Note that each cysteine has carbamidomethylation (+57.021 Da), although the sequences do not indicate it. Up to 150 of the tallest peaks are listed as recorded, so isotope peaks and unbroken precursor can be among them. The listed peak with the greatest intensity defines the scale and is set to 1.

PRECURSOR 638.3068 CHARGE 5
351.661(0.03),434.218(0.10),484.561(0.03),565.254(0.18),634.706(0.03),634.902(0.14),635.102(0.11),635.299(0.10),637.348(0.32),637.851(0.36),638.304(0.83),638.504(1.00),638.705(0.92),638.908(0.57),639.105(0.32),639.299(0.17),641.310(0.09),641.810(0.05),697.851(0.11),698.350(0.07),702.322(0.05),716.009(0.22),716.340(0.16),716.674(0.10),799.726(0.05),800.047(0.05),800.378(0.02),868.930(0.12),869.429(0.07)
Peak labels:
precursor^5 iso1 638.504
precursor^5 iso2 638.705
precursor^5 638.304
precursor^5 iso3 638.908
b20+++ 716.009
y5 565.254
b20+++ iso1 716.340
precursor-NH3^5 634.902
b16++ 868.930
precursor-NH3^5 iso1 635.102
b12++ 697.851
y4 434.218
b20+++ iso2 716.674
precursor-NH3^5 iso2 635.299
b11++ 641.310
b16++ iso1 869.429
b12++ iso1 698.350
y6 702.322
b11++ iso1 641.810
y6++ 351.661
precursor-H2O^5 634.706
y14+++ 484.561
Possible peptides:
1. SRGEGHRDICLIPSSAHGTNPATAHMAGMR [0.60]
2. other [0.40]
Observed mass: 3186.498 Da

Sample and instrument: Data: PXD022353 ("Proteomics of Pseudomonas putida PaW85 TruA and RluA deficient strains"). Species sampled: Pseudomonas putida KT2440. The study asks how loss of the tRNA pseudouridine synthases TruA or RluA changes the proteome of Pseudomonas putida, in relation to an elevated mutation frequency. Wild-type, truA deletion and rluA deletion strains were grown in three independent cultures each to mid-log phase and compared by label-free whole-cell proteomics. The peptides come from proteins digested with trypsin. Recorded on LTQ Orbitrap XL.